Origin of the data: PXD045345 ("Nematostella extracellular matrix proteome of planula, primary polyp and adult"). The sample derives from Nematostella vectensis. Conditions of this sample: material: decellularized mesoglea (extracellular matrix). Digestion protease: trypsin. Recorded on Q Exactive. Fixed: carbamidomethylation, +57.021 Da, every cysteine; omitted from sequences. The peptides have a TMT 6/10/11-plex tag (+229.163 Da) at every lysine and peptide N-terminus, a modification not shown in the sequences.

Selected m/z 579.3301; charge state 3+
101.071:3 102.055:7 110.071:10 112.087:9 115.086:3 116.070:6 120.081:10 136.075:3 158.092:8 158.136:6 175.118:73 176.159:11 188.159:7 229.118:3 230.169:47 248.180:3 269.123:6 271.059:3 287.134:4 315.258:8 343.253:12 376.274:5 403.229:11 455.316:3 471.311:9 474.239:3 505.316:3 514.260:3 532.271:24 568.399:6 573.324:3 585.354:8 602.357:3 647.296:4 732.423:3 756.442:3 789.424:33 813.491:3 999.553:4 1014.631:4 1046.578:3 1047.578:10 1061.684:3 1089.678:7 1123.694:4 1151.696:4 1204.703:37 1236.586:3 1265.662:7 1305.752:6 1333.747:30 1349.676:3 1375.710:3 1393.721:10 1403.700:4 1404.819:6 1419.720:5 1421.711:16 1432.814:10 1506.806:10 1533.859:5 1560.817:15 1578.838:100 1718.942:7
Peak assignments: Imm-Q at 101.071; Imm-E at 102.055; Imm-R-NH3 at 112.087; Imm-F at 120.081; y1-NH3+ at 158.092; y1+ at 175.118; int(EV) at 229.118; cleaved tag at 230.169; y2-NH3+ at 287.134; a1+ at 315.258; b1+ at 343.253; y3+ at 403.229; b2+ at 471.311; y4-H2O+ at 514.260; y4+ at 532.271; parent-H2O+++ at 573.324; b3+ at 585.354; y5+ at 647.296; b4+ at 732.423; a5+ at 1061.684; b5+ at 1089.678; b6+ at 1204.703; y8+ at 1265.662; a7+ at 1305.752; b7+ at 1333.747; y9-H2O+ at 1375.710; y9+ at 1393.721; a8+ at 1404.819; b8+ at 1432.814
What it could be:
  LQNFKDEVER 99%
Modifications: only the fixed ones
Monoisotopic mass: 1734.9670 Da
Precursor mass error: +0.8 ppm
Source protein: Calponin-homology (CH) domain-containing protein (NEMVEDRAFT_v1g211305, A7SF38)
Residues: 2050-2059
Precursor neutral mass: 1734.968 Da
Residues the ladder does not order: none